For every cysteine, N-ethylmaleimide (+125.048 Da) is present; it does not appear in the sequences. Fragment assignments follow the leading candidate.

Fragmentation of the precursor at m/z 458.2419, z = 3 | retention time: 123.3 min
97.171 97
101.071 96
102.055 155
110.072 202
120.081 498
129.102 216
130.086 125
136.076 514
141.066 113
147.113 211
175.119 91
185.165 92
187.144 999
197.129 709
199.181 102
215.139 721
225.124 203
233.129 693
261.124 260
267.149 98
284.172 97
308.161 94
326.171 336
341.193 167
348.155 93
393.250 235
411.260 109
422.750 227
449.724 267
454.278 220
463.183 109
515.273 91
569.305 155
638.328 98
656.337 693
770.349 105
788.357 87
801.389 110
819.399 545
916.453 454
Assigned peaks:
ion	m/z
y1 +K	147.113
y2 +H	284.172
y3 +G	341.193
y4 +L	454.278
y5 +D	569.305
y6 +S	656.337
y7 +Y	819.399
y8 +P	916.453
y9++ +L	515.273
y1-H2O	129.102
y1-NH3	130.086
y2-NH3	267.149
y6-H2O	638.328
y7-H2O	801.389
y8-H2O++	449.724
b2-H2O	225.124
b3-H2O	326.171
a1	102.055
a2	215.139
PY-CO internal	233.129
PY internal	261.124
PYS internal	348.155
PYSD internal	463.183
imm. H	110.072
imm. Y	136.076
Candidate: ELTLPYSDLGHK, probability 99%
Modified residues: none
Monoisotopic mass: 1371.7034 Da
Precursor error: +0.3 ppm
Cleavages seen: 9 of 11
Protein's organism: Drosophila melanogaster
Residues the ladder does not order: E1-T3

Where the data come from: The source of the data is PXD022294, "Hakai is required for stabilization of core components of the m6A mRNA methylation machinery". Taxon: Drosophila melanogaster. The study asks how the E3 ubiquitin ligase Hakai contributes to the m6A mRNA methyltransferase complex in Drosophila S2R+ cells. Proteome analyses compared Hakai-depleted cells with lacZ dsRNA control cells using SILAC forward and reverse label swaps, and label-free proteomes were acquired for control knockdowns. Conditions of this sample: strain: S2R+; material: cells; genotype: control knockdown (lacZ dsRNA). The proteins underwent trypsin digestion. Acquired on Q Exactive Plus with HCD.